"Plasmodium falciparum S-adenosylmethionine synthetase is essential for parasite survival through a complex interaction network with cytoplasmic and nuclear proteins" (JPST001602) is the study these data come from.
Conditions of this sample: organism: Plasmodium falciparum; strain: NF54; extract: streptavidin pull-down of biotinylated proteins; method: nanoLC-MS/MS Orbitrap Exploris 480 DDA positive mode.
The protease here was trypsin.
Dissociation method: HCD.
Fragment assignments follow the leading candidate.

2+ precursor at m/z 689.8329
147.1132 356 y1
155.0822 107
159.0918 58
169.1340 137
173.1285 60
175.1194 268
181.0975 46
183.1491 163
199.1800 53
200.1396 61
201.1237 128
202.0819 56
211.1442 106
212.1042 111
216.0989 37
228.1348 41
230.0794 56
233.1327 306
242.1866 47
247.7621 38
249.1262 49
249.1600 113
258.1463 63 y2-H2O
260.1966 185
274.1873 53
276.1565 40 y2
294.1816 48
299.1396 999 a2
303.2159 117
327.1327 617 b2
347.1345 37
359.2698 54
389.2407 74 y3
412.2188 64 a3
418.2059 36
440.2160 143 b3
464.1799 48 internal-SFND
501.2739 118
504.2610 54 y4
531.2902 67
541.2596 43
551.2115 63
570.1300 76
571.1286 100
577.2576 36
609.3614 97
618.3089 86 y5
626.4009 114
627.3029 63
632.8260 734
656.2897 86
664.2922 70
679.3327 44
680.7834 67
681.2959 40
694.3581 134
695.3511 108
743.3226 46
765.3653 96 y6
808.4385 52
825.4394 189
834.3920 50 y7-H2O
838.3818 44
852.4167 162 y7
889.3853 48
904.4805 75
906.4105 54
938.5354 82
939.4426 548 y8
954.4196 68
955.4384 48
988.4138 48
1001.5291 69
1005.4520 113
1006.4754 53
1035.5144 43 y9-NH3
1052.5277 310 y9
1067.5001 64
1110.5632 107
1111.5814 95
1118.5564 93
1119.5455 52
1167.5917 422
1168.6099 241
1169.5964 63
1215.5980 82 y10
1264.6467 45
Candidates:
#1 YYISSFNDLEK (prob. 0.99)
Error: +4.3 ppm
Matched intensity: 36%
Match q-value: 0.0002
Measured neutral mass: 1377.651 Da
Residues the ladder does not order: none